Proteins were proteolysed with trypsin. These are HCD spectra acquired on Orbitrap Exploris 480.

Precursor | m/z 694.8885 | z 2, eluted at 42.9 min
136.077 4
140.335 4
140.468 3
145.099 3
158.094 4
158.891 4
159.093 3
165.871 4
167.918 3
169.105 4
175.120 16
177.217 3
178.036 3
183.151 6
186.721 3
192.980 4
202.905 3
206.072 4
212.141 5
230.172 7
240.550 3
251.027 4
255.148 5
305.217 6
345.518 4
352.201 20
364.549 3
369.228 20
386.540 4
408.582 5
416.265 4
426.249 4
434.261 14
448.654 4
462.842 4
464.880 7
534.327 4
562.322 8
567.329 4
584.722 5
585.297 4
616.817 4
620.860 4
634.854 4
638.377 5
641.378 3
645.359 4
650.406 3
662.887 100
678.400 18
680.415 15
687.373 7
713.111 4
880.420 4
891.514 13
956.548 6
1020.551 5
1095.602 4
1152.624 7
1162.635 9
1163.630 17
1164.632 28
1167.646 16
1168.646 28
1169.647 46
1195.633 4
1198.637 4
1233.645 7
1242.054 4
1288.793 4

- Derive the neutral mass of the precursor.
  In daltons, 1387.762, from (m/z − 1.00728) × 2.

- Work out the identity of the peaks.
  y1-NH3	158.094
y1	175.120
y2-NH3	255.148
cleaved tag	305.217
y3-NH3	352.201
y3	369.228
b1	434.261
a2	534.327
b2	562.322
b3-CH4SO	645.359
precursor-CH4SO^2	662.887
y6	680.415
y8-CH4SO	891.514
b6-CH4SO	956.548
b6	1020.551

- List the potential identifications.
  [TMTpro]-EQM[Oxidation]PLTPPR 0.98